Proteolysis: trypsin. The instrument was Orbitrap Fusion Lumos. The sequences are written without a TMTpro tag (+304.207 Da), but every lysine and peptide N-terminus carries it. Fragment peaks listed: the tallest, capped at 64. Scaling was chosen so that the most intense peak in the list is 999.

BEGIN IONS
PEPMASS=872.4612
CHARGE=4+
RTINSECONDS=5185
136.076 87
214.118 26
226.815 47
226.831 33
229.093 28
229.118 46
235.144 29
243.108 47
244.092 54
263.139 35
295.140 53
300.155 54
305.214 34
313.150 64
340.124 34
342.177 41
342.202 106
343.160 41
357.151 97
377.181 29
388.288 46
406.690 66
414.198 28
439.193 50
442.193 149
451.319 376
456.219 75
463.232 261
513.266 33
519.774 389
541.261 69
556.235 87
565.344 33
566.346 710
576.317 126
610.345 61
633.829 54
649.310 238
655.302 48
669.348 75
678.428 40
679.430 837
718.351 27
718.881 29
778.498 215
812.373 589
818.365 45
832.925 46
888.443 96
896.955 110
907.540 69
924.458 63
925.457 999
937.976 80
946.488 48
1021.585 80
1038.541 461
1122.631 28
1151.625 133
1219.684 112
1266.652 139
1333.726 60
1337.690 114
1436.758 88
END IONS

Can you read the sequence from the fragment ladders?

Taking the precursor at m/z 872.4612 with its charge of 4+, we get a neutral mass of 3485.816 Da.

y-ion series, C-terminus onward, starting at 19.018 (water plus a proton):
y1 451.319: +432.301 = K(+304.21)
y2 566.346: +115.027 = D
y3 679.430: +113.084 = L/I
y4 778.498: +99.068 = V
y5 907.540: +129.042 = E
y6 1021.585: +114.045 = N
y7 1122.631: +101.046 = T
y8 1219.684: +97.053 = P
y9 1333.726: +114.042 = N
From the last y ion up to MH+: 2153.10 = a gap of unknown composition

b series, N-terminal residue first, counted from a proton (1.007):
b(n) 649.310: +648.303 = a gap of unknown composition
b(n) 812.373: +163.063 = Y
b(n) 925.457: +113.084 = L/I
b(n) 1038.541: +113.084 = L/I
b(n) 1151.625: +113.084 = L/I
b(n) 1266.652: +115.027 = D
b(n) 1337.690: +71.038 = A
b(n) 1436.758: +99.068 = V

Given the precursor mass, the b ion at 1436.758 and the y ion at 1333.726 break bonds that are 717.35 apart: a gap of unknown composition

From these steps alone: (648.303 Da)YLLLDAV(717.35 Da)NPTNEVLDK. L is written for L/I.

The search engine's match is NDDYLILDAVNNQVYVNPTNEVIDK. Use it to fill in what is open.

The gap of 648.303 is (+304.21)-NDD, calculated 648.304.
The gap of 717.35 is NNQVYV, calculated 717.345.
The peptide's calculated mass is 3485.818 Da.

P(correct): 0.99
Assignments: imm Y = 136.076, internal-VN = 214.118, internal-NN = 229.093, internal-LD = 229.118, internal-VY-CO = 235.144, internal-NQ = 243.108, internal-NE = 244.092, internal-VY = 263.139, internal-NPT-H2O = 295.140, internal-LDA = 300.155, whole tag = 305.214, internal-NPT = 313.150, internal-NQV = 342.177, internal-ILD = 342.202, internal-NEV = 343.160, internal-NNQ = 357.151, internal-YVN = 377.181, internal-PTNE = 442.193, y1 = 451.319, internal-VNNQ = 456.219, internal-PTNEV = 541.261, y2 = 566.346, y8++ = 610.345, b3 = 649.310, y3 = 679.430, y4 = 778.498, b4 = 812.373, y5 = 907.540, b5 = 925.457, y6 = 1021.585, b6 = 1038.541, y7 = 1122.631, b7 = 1151.625, y8 = 1219.684, b8 = 1266.652, y9 = 1333.726, b9 = 1337.690, b10 = 1436.758